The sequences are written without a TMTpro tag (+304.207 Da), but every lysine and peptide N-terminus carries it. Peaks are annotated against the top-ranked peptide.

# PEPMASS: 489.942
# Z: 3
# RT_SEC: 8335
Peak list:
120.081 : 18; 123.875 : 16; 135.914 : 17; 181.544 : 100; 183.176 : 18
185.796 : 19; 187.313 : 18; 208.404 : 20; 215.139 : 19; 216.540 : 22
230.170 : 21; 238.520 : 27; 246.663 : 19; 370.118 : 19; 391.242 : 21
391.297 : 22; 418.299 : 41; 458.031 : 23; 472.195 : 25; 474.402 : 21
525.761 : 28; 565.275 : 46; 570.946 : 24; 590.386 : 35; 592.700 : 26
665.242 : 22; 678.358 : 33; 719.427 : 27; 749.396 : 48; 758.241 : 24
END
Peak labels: 565.275 [y(4)], 678.358 [y(5)], 749.396 [y(6)], 525.761 [y(9)²⁺], 418.299 [b(1)], 590.386 [b(3)], 719.427 [b(4)], 120.081 [F immonium]
Sequence: IATEAIENFR
Assignment confidence: 99%
Calculated mass: 1466.8054 Da
Explained intensity: 34%
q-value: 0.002
Measured neutral mass: 1466.804 Da

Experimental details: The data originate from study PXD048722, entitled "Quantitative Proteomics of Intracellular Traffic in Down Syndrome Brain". Origin (species): Mus musculus. The study asks whether chronic fluoxetine treatment in young adulthood changes the synaptic proteome of the cerebral cortex in the Ts65Dn Down syndrome mouse model compared with euploid littermates. Male trisomic and euploid mice received fluoxetine or water from 28 to 88 days of age (4 per group), and synaptic fractions were compared by multiplexed quantitative proteomics. Sample details: strain: Ts65Dn x B6C3F1 offspring; material: cerebral cortex synaptic fraction; extract: Triton-insoluble synaptic fraction. Digested with trypsin. Instrument of acquisition: Orbitrap Fusion.